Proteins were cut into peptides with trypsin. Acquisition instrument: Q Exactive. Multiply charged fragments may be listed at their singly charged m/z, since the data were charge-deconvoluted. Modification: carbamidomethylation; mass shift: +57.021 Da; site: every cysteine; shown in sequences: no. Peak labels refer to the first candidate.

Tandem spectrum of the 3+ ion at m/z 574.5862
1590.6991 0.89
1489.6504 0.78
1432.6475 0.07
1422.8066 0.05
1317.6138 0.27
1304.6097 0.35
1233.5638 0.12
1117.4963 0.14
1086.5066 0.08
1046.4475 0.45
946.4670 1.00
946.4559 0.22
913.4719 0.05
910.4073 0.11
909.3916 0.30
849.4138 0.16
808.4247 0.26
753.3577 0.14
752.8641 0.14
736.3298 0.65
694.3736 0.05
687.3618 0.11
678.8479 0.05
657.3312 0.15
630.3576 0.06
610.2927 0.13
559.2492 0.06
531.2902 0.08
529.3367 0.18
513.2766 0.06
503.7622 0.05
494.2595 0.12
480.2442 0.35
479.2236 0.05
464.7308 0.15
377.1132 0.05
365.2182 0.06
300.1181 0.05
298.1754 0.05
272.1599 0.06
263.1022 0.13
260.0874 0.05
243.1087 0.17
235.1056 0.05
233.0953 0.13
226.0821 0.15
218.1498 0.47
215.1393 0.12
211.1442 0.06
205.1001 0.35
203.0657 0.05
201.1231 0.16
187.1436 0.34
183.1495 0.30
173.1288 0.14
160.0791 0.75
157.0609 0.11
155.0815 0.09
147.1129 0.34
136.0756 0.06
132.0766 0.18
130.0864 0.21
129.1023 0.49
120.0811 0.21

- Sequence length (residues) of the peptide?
  Its length is 16 residues.

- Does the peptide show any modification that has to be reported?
  No, none.

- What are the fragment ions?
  {"147.11": "y(1)", "218.15": "y(2)", "365.22": "y(3)", "494.26": "y(4)", "909.39": "y(8)", "1046.45": "y(9)", "1117.50": "y(10)", "559.25": "y(10)^2+", "1317.61": "y(12)", "1432.65": "y(13)", "1489.65": "y(14)", "1590.70": "y(15)", "233.10": "b(2)", "129.10": "y(1)-H2O", "130.09": "y(1)-NH3", "201.12": "y(2)-NH3", "736.33": "y(14)-H2O^2+", "205.10": "a(2)", "203.07": "DS internal", "260.09": "GDS internal", "272.16": "SLA internal", "120.08": "imm F"}

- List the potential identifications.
  MTGDSLAHGDQDEFAK, probability 0.99